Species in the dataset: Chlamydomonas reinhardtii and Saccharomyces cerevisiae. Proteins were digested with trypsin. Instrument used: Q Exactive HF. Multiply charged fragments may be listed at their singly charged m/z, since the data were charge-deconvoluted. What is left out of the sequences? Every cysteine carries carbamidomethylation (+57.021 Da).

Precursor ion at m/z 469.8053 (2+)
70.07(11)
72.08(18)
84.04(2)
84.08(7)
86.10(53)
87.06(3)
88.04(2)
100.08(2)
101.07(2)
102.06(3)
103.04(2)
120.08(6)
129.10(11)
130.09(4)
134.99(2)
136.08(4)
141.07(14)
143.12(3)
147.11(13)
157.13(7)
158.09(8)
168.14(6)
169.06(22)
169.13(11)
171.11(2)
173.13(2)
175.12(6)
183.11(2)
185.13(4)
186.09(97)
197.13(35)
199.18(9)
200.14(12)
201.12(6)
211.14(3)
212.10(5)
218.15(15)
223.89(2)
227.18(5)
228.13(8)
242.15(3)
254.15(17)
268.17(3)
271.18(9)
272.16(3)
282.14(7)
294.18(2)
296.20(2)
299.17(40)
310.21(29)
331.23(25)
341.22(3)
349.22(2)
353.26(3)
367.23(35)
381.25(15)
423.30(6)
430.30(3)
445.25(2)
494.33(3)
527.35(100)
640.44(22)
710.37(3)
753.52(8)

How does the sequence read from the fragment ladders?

The precursor ion (m/z 469.8053, charge 2+) has a neutral mass of 937.596 Da.

The y-ion series, read from the C-terminus, with a start of 19.018 (water plus a proton):
y1 147.11: +128.09 = K
y2 218.15: +71.04 = A
y3 331.23: +113.08 = L/I
y4 430.30: +99.07 = V
y5 527.35: +97.05 = P
y6 640.44: +113.09 = L/I
y7 753.52: +113.08 = L/I
Subtracting the last y ion from MH+: 185.08 = a gap that fits A + N, or G + Q (order open)

b ions: N-terminus first, starting mass one proton (1.007):
b2 186.09: +185.08 = a gap that fits A + N, or G + Q (order open)
b3 299.17: +113.08 = L/I

Combined: (185.08 Da)LLPVLAK. These steps give only the mass of each gap. I and L are not distinguished.

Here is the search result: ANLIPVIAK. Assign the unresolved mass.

The gap of 185.08 is AN, calculated 185.080.
Calculated mass 937.596 Da; observed 937.596 Da.

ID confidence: high, 99%
Labelled peaks:
70.07  immonium P
72.08  immonium V
84.08  immonium K-NH3
86.10  immonium L/I
87.06  immonium N
129.10  y1-H2O
130.09  y1-NH3
147.11  y1
157.13  IA-CO internal
158.09  a2
169.06  b2-NH3
169.13  PV-CO internal
185.13  IA internal
186.09  b2
197.13  PV internal
199.18  LI-CO internal
200.14  y2-H2O
201.12  y2-NH3
211.14  IP internal
218.15  y2
227.18  LI internal
228.13  NL internal
271.18  a3
282.14  b3-NH3
299.17  b3
310.21  IPV internal
331.23  y3
341.22  NLI internal
381.25  PVIA internal
423.30  LIPV internal
430.30  y4
527.35  y5
640.44  y6
753.52  y7